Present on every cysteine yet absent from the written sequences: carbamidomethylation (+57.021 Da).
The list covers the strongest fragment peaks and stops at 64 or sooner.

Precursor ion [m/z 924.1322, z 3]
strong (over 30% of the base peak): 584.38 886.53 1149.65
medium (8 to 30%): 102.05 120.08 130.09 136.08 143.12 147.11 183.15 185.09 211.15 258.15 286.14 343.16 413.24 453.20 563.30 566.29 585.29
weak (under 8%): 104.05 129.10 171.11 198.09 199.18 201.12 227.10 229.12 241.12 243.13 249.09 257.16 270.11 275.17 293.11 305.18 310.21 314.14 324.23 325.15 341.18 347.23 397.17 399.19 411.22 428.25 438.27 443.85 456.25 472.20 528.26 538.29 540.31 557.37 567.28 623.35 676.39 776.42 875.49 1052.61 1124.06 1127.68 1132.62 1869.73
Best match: TTESGLQYEVM[Oxidation]TEGTGAIPLITDTVK, 60%
What each peak is:
102.05 → Imm-E
104.05 → Imm-M
129.10 → y1-H2O
130.09 → y1-NH3
136.08 → Imm-Y
147.11 → y1
185.09 → b2-H2O
258.15 → int. SGL
314.14 → b3-H2O
324.23 → int. IPL
347.23 → y3
540.31 → int. PLITD
563.30 → y5
676.39 → y6
886.53 → y8
1127.68 → y11
Probably mixed in: GDLGIEIPPEEIPLVQK (2+), giving y2 275.17, b3 286.14, b4 343.16, b5 456.25, y5 584.38, b6 585.29, y10 1149.65

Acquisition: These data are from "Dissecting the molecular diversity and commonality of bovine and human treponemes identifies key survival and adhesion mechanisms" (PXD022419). Sample conditions: material: cell pellet. The proteins underwent trypsin digestion. For these measurements the instrument was Q Exactive.